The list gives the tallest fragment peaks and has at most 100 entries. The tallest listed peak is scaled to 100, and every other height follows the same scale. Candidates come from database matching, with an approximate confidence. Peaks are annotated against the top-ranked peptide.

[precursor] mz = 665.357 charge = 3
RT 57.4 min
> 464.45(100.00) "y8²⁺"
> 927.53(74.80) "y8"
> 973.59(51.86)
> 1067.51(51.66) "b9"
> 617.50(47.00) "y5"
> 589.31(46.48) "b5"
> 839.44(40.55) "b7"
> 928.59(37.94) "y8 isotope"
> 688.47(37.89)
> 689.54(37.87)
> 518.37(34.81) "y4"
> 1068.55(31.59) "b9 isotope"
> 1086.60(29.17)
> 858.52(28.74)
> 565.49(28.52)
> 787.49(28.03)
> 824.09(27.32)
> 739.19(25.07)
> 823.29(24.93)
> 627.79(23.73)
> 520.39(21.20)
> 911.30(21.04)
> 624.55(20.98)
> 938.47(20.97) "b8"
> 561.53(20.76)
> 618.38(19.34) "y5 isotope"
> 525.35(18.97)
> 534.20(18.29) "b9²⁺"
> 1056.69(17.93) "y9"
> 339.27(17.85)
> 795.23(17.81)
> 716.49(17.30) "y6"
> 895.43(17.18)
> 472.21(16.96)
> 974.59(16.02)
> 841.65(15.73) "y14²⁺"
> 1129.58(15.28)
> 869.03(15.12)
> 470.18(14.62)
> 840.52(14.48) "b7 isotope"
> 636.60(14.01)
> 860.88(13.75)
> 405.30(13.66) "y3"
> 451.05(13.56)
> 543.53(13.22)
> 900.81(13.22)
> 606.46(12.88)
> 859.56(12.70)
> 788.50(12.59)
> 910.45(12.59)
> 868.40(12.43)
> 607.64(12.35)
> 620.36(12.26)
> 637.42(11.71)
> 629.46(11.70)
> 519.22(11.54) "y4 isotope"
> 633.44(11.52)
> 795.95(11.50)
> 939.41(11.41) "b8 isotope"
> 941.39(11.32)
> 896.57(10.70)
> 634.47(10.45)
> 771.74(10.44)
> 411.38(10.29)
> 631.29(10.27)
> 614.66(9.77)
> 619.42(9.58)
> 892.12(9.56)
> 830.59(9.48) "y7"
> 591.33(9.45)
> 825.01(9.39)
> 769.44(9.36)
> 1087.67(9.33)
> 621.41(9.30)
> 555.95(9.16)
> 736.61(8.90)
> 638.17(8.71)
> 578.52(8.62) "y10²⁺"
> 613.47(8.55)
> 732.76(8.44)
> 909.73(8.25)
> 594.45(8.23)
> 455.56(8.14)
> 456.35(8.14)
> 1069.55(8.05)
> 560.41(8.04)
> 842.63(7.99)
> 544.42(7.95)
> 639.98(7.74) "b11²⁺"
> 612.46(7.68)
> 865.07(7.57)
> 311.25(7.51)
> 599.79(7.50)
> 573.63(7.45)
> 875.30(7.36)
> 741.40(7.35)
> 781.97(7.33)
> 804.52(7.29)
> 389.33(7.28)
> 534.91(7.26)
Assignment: VRGEFSYVEPNVVLMVR, very high, 99%
Mods: none; Intensity explained: 37%; Cleavages seen: 10 of 16; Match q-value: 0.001; Observed mass: 1993.049 Da; Order not fixed by the main ion series: V1-G3, E4-F5, S6-Y7, M15-R17

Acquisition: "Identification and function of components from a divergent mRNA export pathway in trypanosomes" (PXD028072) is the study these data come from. The sample comes from Trypanosoma cruzi Dm28c. The digestion used trypsin. Tandem mass spectra were obtained on LTQ Orbitrap XL ETD. Fragment masses are of low resolution, good to about 0.5 m/z.